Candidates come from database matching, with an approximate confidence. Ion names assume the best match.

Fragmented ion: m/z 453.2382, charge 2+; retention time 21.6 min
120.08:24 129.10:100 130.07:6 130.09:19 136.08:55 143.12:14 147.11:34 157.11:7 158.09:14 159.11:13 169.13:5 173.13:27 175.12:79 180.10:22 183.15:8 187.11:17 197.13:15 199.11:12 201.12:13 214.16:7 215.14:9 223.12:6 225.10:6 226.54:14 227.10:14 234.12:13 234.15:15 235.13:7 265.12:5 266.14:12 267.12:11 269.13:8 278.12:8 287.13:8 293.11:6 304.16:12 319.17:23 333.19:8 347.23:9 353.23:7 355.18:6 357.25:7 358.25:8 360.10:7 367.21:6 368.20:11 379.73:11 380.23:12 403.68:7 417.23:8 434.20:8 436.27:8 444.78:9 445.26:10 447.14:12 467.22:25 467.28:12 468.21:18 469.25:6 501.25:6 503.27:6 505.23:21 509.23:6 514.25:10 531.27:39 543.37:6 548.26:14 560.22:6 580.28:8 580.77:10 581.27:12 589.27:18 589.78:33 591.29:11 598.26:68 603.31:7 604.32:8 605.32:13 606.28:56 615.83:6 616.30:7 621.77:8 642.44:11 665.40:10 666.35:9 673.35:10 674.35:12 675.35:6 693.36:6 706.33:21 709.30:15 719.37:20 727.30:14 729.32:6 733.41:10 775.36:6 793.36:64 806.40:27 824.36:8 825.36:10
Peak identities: y(1) at 175.12; y(6) at 606.28; y(8) at 806.40; y(3) at 319.17; y(5) at 505.23; y(7) at 719.37; b(2) at 187.11; y(1)-NH3 at 158.09; a(2) at 159.11; y(4) at 434.20; y(1)-H2O at 157.11
Best match: VSITADSGR
Estimated probability: 99%
Modifications: none; Chemical formula: C36H64N12O15; Cleavages seen: 7 of 8; Observed mass: 904.462 Da; Residues whose order the peaks leave open: S7-G8
Apparently also in the isolation window: LM[Oxidation]RNPEMYER (3+, m/z 452.21): y(2) at 304.16; y(3) at 467.22; b(4) at 531.27; y(4) at 598.26; y(5) at 727.30; y(6) at 824.36

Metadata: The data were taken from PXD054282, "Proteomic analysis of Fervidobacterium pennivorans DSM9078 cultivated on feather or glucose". Taxon: Fervidobacterium pennivorans DSM 9078. Sample conditions: strain: DSM 9078; genome: CP003260. The protease here was trypsin. The peptides were measured on Orbitrap Exploris 480.